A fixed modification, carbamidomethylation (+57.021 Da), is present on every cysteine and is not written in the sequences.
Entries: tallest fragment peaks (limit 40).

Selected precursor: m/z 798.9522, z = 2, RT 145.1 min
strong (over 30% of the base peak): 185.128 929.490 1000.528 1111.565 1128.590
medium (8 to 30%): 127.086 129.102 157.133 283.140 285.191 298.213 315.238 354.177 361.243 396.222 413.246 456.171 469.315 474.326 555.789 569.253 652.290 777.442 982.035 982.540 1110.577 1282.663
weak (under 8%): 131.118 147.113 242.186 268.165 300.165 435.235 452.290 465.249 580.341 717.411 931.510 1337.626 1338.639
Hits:
- AILK(+43.01)QAPDNEITIK (high)
Source protein: Cell growth-regulating nucleolar protein (LYAR, Q9NX58)
Peaks accounted for: [(147.113, "y1+"), (361.243, "y3+"), (474.326, "y4+"), (717.411, "y6+"), (929.490, "y8+"), (465.249, "y8++"), (1000.528, "y9+"), (1128.590, "y10+"), (185.128, "b2+"), (298.213, "b3+"), (469.315, "b4+"), (129.102, "y1-H2O+"), (242.186, "y2-H2O+"), (1110.577, "y10-H2O+"), (1111.565, "y10-NH3+"), (555.789, "y10-H2O++"), (1282.663, "y11-NH3+"), (452.290, "b4-NH3+"), (580.341, "b5-NH3+"), (157.133, "a2+"), (285.191, "int LK(+43.01)"), (300.165, "int K(+43.01)Q"), (456.171, "int PDNE"), (569.253, "int PDNEI")]

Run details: The sample was obtained from Homo sapiens. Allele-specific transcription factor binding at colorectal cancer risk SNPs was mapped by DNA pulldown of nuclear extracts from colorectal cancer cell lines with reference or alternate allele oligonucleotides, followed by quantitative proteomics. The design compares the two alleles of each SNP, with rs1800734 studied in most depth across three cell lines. Conditions of this sample: strain: LoVo. Enzyme: trypsin. Method used for fragmentation: HCD.